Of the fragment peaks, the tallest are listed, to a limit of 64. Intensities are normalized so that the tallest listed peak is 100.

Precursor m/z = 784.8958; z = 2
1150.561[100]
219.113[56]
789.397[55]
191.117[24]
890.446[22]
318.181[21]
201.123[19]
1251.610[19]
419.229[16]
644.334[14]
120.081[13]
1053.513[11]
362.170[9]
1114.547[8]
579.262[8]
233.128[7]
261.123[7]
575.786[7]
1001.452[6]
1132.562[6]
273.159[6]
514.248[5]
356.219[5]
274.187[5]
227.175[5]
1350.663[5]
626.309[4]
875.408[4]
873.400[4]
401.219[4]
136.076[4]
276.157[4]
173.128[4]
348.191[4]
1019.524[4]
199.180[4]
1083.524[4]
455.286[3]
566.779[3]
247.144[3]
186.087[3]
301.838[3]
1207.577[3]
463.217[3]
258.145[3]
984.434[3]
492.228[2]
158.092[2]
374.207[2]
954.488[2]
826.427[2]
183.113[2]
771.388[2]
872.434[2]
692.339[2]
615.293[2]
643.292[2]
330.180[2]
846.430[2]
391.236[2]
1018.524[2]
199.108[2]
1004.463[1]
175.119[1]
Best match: AFVTPYTPLSTDEK, probability 0.99
PTMs: none; Intensity explained: 81%; Bond coverage: 9 of 13; From protein: Curved DNA-binding protein (SMACR_01860, A0A8S8ZYR5); Location: 85-98; Peptide ends: one end was not made by the enzyme
Peak annotations: 276.157 -> y(2); 492.228 -> y(4); 579.262 -> y(5); 789.397 -> y(7); 890.446 -> y(8); 1053.513 -> y(9); 1150.561 -> y(10); 575.786 -> y(10)^2; 1251.610 -> y(11); 626.309 -> y(11)^2; 219.113 -> b(2); 318.181 -> b(3); 419.229 -> b(4); 258.145 -> y(2)-H2O; 771.388 -> y(7)-H2O; 872.434 -> y(8)-H2O; 1132.562 -> y(10)-H2O; 566.779 -> y(10)-H2O^2; 401.219 -> b(4)-H2O; 191.117 -> a(2); 391.236 -> a(4); 173.128 -> VT-CO internal; 183.113 -> VT-H2O internal; 199.108 -> TP internal; 201.123 -> VT internal; 233.128 -> PY-CO internal; 247.144 -> FV internal; 261.123 -> PY internal; 330.180 -> FVT-H2O internal; 348.191 -> FVT internal; 362.170 -> TPY internal; 463.217 -> TPYT internal; 514.248 -> PLSTD internal; 643.292 -> PLSTDE internal; 120.081 -> F immonium; 136.076 -> Y immonium

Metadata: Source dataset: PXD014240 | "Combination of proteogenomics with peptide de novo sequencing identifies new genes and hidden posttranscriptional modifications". The biological source of the sample is Sordaria macrospora. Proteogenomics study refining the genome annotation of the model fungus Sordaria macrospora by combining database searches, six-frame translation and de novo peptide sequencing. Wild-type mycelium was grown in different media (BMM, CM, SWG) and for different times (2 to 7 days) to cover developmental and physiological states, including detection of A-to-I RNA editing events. The sample: strain: R19027 (wild type); genotype: wild type; genome: PRJNA391581; material: mycelium; time: 7 days; medium: BMM liquid medium; method: trypsin digestion, pH 8. Proteins were digested with trypsin.